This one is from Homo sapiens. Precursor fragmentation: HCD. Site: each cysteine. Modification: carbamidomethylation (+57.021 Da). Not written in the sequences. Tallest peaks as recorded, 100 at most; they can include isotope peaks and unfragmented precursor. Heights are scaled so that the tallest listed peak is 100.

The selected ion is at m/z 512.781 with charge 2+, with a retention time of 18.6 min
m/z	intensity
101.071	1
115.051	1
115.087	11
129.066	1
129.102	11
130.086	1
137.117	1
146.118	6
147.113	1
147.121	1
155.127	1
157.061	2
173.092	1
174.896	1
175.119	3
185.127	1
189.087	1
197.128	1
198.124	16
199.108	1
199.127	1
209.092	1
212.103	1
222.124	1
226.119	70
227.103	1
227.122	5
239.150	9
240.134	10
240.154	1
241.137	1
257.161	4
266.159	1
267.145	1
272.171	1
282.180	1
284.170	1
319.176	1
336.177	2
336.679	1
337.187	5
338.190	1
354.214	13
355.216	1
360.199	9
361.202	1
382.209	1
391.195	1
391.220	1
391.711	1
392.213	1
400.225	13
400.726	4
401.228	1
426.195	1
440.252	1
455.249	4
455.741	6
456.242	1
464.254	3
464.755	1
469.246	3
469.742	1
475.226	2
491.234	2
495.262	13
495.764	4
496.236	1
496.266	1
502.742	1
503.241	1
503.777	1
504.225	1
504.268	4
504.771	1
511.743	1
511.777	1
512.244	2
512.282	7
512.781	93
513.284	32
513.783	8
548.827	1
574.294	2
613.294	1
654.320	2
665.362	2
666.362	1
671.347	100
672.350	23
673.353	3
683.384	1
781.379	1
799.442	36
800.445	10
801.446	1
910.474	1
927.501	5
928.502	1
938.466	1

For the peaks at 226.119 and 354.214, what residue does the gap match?
The observed gap, 128.095, agrees with the residue mass of lysine (K), 128.095.

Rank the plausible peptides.
PQKPVDNAR (99%)

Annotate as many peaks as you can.
- y1, 175.12
- y3, 360.20
- y4, 475.23
- y5, 574.29
- y6, 671.35
- y6(2+), 336.18
- y7, 799.44
- y7(2+), 400.23
- y8, 927.50
- y8(2+), 464.25
- b2, 226.12
- b3, 354.21
- b6, 665.36
- y6-NH3, 654.32
- y7-H2O(2+), 391.22
- y7-NH3(2+), 391.71
- y8-NH3, 910.47
- y8-H2O(2+), 455.25
- y8-NH3(2+), 455.74
- b2-NH3, 209.09
- b3-NH3, 337.19
- a2, 198.12
- p-H2O(2+), 503.78
- p-NH3(2+), 504.27
- p(2+), 512.78
- internal-PV, 197.13
- internal-QK, 257.16
- internal-KPVD, 440.25
- imm Q, 101.07
- a2 isotope, 199.13
- b2 isotope, 227.12
- y6(2+) isotope, 336.68
- b3-NH3 isotope, 338.19
- b3 isotope, 355.22
- y3 isotope, 361.20
- y7-NH3(2+) isotope, 392.21
- y7(2+) isotope, 400.73
- y7(2+) 2nd isotope, 401.23
- y8-NH3(2+) isotope, 456.24
- y8(2+) isotope, 464.76
- p-NH3(2+) isotope, 504.77
- p(2+) isotope, 513.28
- p(2+) 2nd isotope, 513.78
- b6 isotope, 666.36
- y6 isotope, 672.35
- y6 2nd isotope, 673.35
- y7 isotope, 800.45
- y7 2nd isotope, 801.45
- y8 isotope, 928.50

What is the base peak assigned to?
The signal at m/z 671.347 corresponds to y6, namely the last 6 residues (PVDNAR), charge 1+.

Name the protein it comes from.
Filamin-B (FLNB, O75369), residues 191 to 199.

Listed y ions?
y1, y3, y4, y5, y6, y7 and y8.